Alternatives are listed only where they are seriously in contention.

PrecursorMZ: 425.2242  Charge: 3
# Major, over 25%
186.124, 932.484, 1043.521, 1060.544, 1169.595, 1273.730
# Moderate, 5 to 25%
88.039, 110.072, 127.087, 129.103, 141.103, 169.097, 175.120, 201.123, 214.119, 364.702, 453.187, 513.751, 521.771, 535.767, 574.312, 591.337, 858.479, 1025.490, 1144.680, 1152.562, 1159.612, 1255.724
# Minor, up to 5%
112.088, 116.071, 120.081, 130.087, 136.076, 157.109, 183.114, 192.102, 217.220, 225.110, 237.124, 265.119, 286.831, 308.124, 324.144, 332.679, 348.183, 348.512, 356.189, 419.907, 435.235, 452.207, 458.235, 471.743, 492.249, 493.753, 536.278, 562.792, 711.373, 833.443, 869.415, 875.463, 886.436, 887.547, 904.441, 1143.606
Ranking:
- NVQGFHPYRR 0.99
Monoisotopic mass: 1272.6476 Da; Share of listed intensity explained: 53%; Cleavages seen: 7 of 9; From protein: DAZ-associated protein 1 (DAZAP1, Q96EP5); Precursor neutral mass: 1272.651 Da
Peak labels: {"Imm-H": 110.072, "Imm-R-NH3": 112.088, "Imm-F": 120.081, "Imm-Y": 136.076, "y1-H2O": 157.109, "y1": 175.120, "a2": 186.124, "b2": 214.119, "y5-NH3 2+": 356.189, "y5 2+": 364.702, "y7-NH3 2+": 458.235, "y4-NH3": 574.312, "y4": 591.337, "y5-NH3": 711.373, "y6": 875.463, "y7": 932.484, "y8-NH3": 1043.521, "y8": 1060.544, "y9": 1159.612}

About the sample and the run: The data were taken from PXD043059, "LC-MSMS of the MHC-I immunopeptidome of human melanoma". Sample species: Homo sapiens. The analysis was done without digesting the sample with a protease. Acquisition instrument: orbitrap.